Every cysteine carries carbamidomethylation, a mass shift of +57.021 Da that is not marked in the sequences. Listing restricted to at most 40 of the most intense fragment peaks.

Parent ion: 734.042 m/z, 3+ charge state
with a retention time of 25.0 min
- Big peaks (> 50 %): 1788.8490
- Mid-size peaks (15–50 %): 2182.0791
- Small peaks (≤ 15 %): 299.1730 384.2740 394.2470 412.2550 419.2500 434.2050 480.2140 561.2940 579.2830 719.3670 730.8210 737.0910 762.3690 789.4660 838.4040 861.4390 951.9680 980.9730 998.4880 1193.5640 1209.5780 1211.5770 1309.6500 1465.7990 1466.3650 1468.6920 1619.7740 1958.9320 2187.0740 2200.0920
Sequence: QLGLP[Oxidation]GPPDVPDHAAYHPFR
Est. probability: 40%
Neutral mass: 2199.104 Da
Peaks accounted for:
719.3670  y5
861.4390  y7
998.4880  y8
1309.6500  y11
838.4040  y15^2
1788.8490  y16
1958.9320  y18
299.1730  b3
412.2550  b4
1193.5640  y10-NH3
394.2470  b4-H2O
2200.0920  precursor

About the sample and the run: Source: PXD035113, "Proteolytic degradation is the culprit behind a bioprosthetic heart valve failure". The sample was obtained from Homo sapiens. Protease for the digest: trypsin. For these measurements the instrument was maXis.